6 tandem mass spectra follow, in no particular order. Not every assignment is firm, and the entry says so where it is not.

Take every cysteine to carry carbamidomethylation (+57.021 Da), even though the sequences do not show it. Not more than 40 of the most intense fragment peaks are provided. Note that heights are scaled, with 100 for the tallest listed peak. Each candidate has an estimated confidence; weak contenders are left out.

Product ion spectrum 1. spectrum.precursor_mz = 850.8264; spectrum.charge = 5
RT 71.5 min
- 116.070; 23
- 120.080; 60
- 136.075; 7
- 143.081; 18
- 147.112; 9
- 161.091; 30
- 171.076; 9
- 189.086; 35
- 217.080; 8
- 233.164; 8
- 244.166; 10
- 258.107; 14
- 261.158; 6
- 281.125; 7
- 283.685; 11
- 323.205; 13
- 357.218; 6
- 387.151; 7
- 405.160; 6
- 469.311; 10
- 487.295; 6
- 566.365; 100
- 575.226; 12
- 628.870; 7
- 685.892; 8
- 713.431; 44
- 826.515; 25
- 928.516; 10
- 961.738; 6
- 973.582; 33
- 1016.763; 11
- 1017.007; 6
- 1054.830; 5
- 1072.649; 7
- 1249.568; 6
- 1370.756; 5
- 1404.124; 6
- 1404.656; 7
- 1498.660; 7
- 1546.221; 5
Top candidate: [Carbamyl]-NTKVDKTVERKCCVECPPCPAPPVAGPSVFLFPPKPK
Certainty: 90%
Modifications: carbamylation on the N-terminus
Stretches of unproven order: N1-G26, P34-K35
Peak identities:
- 116.070; 23 unknown
- 120.080; 60 imm(F)
- 136.075; 7 unknown
- 143.081; 18 unknown
- 147.112; 9 y1
- 161.091; 30 unknown
- 171.076; 9 unknown
- 189.086; 35 unknown
- 217.080; 8 unknown
- 233.164; 8 internal FL-CO
- 244.166; 10 y2
- 258.107; 14 unknown
- 261.158; 6 internal FL
- 281.125; 7 unknown
- 283.685; 11 y5(2+)
- 323.205; 13 internal PPK
- 357.218; 6 y6(2+)
- 387.151; 7 unknown
- 405.160; 6 unknown
- 469.311; 10 y4
- 487.295; 6 y8(2+)
- 566.365; 100 y5
- 575.226; 12 unknown
- 628.870; 7 y11(2+)
- 685.892; 8 unknown
- 713.431; 44 y6
- 826.515; 25 y7
- 928.516; 10 unknown
- 961.738; 6 unknown
- 973.582; 33 y8
- 1016.763; 11 unknown
- 1017.007; 6 unknown
- 1054.830; 5 unknown
- 1072.649; 7 y9
- 1249.568; 6 unknown
- 1370.756; 5 unknown
- 1404.124; 6 unknown
- 1404.656; 7 unknown
- 1498.660; 7 unknown
- 1546.221; 5 b27(2+)

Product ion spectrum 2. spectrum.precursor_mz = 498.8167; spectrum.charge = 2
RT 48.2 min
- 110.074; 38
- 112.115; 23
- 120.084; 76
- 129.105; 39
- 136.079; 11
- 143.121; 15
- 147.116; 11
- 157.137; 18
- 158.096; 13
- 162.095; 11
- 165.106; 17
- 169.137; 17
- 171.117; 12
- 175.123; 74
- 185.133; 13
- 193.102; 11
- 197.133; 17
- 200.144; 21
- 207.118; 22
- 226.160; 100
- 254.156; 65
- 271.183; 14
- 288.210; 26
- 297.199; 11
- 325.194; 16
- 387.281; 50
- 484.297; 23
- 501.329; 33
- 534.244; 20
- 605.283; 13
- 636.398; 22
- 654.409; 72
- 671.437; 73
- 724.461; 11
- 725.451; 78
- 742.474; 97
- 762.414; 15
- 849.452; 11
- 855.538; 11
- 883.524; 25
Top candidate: [Acetyl]-VIAGLNVLR
Certainty: 60%
Peak identities:
- 110.074; 38 unknown
- 112.115; 23 unknown
- 120.084; 76 unknown
- 129.105; 39 unknown
- 136.079; 11 unknown
- 143.121; 15 unknown
- 147.116; 11 unknown
- 157.137; 18 unknown
- 158.096; 13 unknown
- 162.095; 11 unknown
- 165.106; 17 unknown
- 169.137; 17 unknown
- 171.117; 12 unknown
- 175.123; 74 unknown
- 185.133; 13 unknown
- 193.102; 11 unknown
- 197.133; 17 unknown
- 200.144; 21 unknown
- 207.118; 22 unknown
- 226.160; 100 unknown
- 254.156; 65 unknown
- 271.183; 14 unknown
- 288.210; 26 unknown
- 297.199; 11 unknown
- 325.194; 16 unknown
- 387.281; 50 unknown
- 484.297; 23 y4-NH3
- 501.329; 33 unknown
- 534.244; 20 unknown
- 605.283; 13 unknown
- 636.398; 22 unknown
- 654.409; 72 unknown
- 671.437; 73 unknown
- 724.461; 11 unknown
- 725.451; 78 unknown
- 742.474; 97 unknown
- 762.414; 15 unknown
- 849.452; 11 unknown
- 855.538; 11 y8
- 883.524; 25 unknown

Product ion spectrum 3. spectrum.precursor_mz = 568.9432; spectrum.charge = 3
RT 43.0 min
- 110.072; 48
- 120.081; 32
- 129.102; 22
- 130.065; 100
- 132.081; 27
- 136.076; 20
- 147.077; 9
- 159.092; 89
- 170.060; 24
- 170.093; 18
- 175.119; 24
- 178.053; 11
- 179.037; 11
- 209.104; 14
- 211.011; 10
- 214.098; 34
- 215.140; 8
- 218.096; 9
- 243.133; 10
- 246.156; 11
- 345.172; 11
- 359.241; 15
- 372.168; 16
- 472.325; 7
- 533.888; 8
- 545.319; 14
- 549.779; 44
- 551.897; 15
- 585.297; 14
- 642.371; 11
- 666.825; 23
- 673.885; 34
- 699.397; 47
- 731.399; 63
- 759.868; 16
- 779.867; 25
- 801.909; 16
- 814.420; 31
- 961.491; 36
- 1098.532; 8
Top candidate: WWYAHFDGPWIAR
Certainty: 99%
Modifications: none
Stretches of unproven order: none
Peak identities:
- 110.072; 48 imm(H)
- 120.081; 32 imm(F)
- 129.102; 22 unknown
- 130.065; 100 unknown
- 132.081; 27 unknown
- 136.076; 20 imm(Y)
- 147.077; 9 unknown
- 159.092; 89 imm(W)
- 170.060; 24 unknown
- 170.093; 18 unknown
- 175.119; 24 y1
- 178.053; 11 unknown
- 179.037; 11 unknown
- 209.104; 14 internal AH
- 211.011; 10 unknown
- 214.098; 34 unknown
- 215.140; 8 unknown
- 218.096; 9 unknown
- 243.133; 10 unknown
- 246.156; 11 y2
- 345.172; 11 a2
- 359.241; 15 y3
- 372.168; 16 internal YAH
- 472.325; 7 unknown
- 533.888; 8 unknown
- 545.319; 14 y4
- 549.779; 44 y9(2+)
- 551.897; 15 unknown
- 585.297; 14 y10(2+)
- 642.371; 11 y5
- 666.825; 23 y11(2+)
- 673.885; 34 unknown
- 699.397; 47 y6
- 731.399; 63 unknown
- 759.868; 16 y12(2+)
- 779.867; 25 unknown
- 801.909; 16 unknown
- 814.420; 31 y7
- 961.491; 36 y8
- 1098.532; 8 unknown

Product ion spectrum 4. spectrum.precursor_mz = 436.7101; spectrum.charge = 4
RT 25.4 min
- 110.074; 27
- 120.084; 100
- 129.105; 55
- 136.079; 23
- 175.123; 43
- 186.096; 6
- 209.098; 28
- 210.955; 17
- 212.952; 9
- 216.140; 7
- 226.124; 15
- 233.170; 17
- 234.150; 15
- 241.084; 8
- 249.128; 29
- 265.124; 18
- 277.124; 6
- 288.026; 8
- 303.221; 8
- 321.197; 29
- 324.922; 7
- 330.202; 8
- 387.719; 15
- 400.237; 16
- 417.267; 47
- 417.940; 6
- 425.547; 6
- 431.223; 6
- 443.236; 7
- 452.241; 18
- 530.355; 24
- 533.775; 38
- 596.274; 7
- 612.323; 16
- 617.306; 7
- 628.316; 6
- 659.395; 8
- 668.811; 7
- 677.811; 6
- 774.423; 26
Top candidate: DYRN[Deamidated]KYEDEINKR
Certainty: 40%
Alternatives: DYRNKYEDEINKR with an M+1 precursor (20%)
A deamidated peptide is hard to tell from a heavier isotope of the unmodified one.
Peak identities (top candidate):
- 110.074; 27 unknown
- 120.084; 100 unknown
- 129.105; 55 unknown
- 136.079; 23 unknown
- 175.123; 43 unknown
- 186.096; 6 unknown
- 209.098; 28 b3-H2O(2+)
- 210.955; 17 unknown
- 212.952; 9 unknown
- 216.140; 7 unknown
- 226.124; 15 unknown
- 233.170; 17 unknown
- 234.150; 15 unknown
- 241.084; 8 unknown
- 249.128; 29 unknown
- 265.124; 18 unknown
- 277.124; 6 unknown
- 288.026; 8 unknown
- 303.221; 8 unknown
- 321.197; 29 unknown
- 324.922; 7 unknown
- 330.202; 8 unknown
- 387.719; 15 unknown
- 400.237; 16 y3-NH3
- 417.267; 47 unknown
- 417.940; 6 unknown
- 425.547; 6 unknown
- 431.223; 6 unknown
- 443.236; 7 unknown
- 452.241; 18 unknown
- 530.355; 24 unknown
- 533.775; 38 unknown
- 596.274; 7 unknown
- 612.323; 16 unknown
- 617.306; 7 unknown
- 628.316; 6 unknown
- 659.395; 8 y5
- 668.811; 7 unknown
- 677.811; 6 unknown
- 774.423; 26 y6

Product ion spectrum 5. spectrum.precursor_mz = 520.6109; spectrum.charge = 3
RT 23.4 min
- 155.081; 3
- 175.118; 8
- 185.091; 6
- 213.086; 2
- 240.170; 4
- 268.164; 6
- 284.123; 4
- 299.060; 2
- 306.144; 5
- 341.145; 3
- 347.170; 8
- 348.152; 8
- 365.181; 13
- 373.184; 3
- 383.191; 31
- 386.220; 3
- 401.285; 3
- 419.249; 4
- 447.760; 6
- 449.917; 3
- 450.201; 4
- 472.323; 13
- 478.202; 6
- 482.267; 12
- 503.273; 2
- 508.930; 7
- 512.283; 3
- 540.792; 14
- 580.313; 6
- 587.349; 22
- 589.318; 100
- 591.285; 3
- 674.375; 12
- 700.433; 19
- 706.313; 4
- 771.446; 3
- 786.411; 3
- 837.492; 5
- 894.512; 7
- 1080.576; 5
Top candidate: [Acetyl]-DPKPGEGHLDALLR
Certainty: 70%
Alternatives: DPK[Acetyl]PGEGHLDALLR (25%)
Same sequence; the site is what is uncertain.
Peak identities (top candidate):
- 155.081; 3 internal PG
- 175.118; 8 y1
- 185.091; 6 unknown
- 213.086; 2 unknown
- 240.170; 4 unknown
- 268.164; 6 unknown
- 284.123; 4 internal PGE
- 299.060; 2 unknown
- 306.144; 5 unknown
- 341.145; 3 internal PGEG
- 347.170; 8 unknown
- 348.152; 8 unknown
- 365.181; 13 b3-H2O
- 373.184; 3 unknown
- 383.191; 31 b3
- 386.220; 3 unknown
- 401.285; 3 y3
- 419.249; 4 y7(2+)
- 447.760; 6 y8(2+)
- 449.917; 3 unknown
- 450.201; 4 unknown
- 472.323; 13 y4
- 478.202; 6 internal PGEGH
- 482.267; 12 unknown
- 503.273; 2 y9-H2O(2+)
- 508.930; 7 unknown
- 512.283; 3 y9(2+)
- 540.792; 14 y10(2+)
- 580.313; 6 y11-H2O(2+)
- 587.349; 22 y5
- 589.318; 100 y11(2+)
- 591.285; 3 internal PGEGHL
- 674.375; 12 unknown
- 700.433; 19 y6
- 706.313; 4 unknown
- 771.446; 3 unknown
- 786.411; 3 unknown
- 837.492; 5 y7
- 894.512; 7 y8
- 1080.576; 5 y10

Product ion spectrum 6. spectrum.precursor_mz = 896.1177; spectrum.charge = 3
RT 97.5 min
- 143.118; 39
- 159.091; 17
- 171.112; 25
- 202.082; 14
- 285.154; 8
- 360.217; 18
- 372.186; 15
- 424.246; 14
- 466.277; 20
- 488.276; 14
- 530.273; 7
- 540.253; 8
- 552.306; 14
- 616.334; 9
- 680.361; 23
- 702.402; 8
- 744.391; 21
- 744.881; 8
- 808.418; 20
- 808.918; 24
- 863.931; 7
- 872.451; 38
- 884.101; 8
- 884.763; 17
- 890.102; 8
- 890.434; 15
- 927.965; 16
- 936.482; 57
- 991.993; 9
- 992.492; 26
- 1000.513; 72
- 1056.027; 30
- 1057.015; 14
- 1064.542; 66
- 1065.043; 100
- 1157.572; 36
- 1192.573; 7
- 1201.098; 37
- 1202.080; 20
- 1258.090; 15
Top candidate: GLNSWQQQQQQQQQPRPPPRQQ with an M+1 precursor
Certainty: 90%
Modifications: none
Stretches of unproven order: G1-L2, P15-Q22
Peak identities:
- 143.118; 39 a2
- 159.091; 17 imm(W)
- 171.112; 25 b2
- 202.082; 14 internal NS
- 285.154; 8 b3
- 360.217; 18 unknown
- 372.186; 15 b4
- 424.246; 14 unknown
- 466.277; 20 unknown
- 488.276; 14 y8(2+)
- 530.273; 7 unknown
- 540.253; 8 b5-H2O
- 552.306; 14 y9(2+)
- 616.334; 9 y10(2+)
- 680.361; 23 y11(2+)
- 702.402; 8 unknown
- 744.391; 21 y12(2+)
- 744.881; 8 unknown
- 808.418; 20 y13(2+)
- 808.918; 24 y13(2+) 13C
- 863.931; 7 y14-NH3(2+)
- 872.451; 38 y14(2+)
- 884.101; 8 unknown
- 884.763; 17 unknown
- 890.102; 8 precursor-NH3(3+)
- 890.434; 15 precursor-NH3(3+) 13C
- 927.965; 16 y15-NH3(2+)
- 936.482; 57 y15(2+)
- 991.993; 9 y16-NH3(2+)
- 992.492; 26 y16-NH3(2+) 13C
- 1000.513; 72 y16(2+)
- 1056.027; 30 y17-NH3(2+)
- 1057.015; 14 unknown
- 1064.542; 66 y17(2+)
- 1065.043; 100 y17(2+) 13C
- 1157.572; 36 y18(2+)
- 1192.573; 7 y19-NH3(2+)
- 1201.098; 37 y19(2+)
- 1202.080; 20 unknown
- 1258.090; 15 unknown

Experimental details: Sample source (organism): Homo sapiens. Fragmented using HCD.